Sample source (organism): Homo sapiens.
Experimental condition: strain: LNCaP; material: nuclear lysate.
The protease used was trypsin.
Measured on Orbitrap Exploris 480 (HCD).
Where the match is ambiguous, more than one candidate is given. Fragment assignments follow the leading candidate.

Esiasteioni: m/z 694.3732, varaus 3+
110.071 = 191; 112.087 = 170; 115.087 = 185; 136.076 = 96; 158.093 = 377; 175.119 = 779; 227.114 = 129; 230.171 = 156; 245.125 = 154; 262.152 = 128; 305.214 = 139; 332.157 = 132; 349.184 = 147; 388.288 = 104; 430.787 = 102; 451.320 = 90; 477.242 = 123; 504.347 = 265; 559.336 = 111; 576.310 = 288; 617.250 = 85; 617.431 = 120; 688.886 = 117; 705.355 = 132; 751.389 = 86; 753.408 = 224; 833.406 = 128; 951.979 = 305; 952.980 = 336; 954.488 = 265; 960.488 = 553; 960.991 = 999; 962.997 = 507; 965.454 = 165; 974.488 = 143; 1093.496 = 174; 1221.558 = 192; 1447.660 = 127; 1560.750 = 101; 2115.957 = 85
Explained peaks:
- 112.09: immonium R-NH3
- 158.09: y1-NH3
- 175.12: y1
- 245.13: y2-NH3
- 262.15: y2
- 305.21: intact tag
- 332.16: y3-NH3
- 349.18: y3
- 430.79: b5^2
- 477.24: y4
- 504.35: b2
- 559.34: b7^2
- 576.31: y5
- 617.43: b3
- 688.89: b9^2
- 705.36: y6
- 753.41: b10^2
- 833.41: y7
- 1093.50: y9
- 1221.56: y10
- 1447.66: y12-NH3
- 1560.75: y13-NH3
First choice: (+304.21)-KALSRQEMQEVQSSR
Estimated confidence: almost certain, 99%
PTMs: a TMTpro tag on the N-terminus
Molecular formula: C79[13C]7H150N26[15N]2O29S
Calculated mass: 2080.1020 Da
Intensity explained: 49%
Protein match: Heterogeneous nuclear ribonucleoproteins A2/B1 (HNRNPA2B1, P22626)
Location: 186-200
Observed mass: 2080.098 Da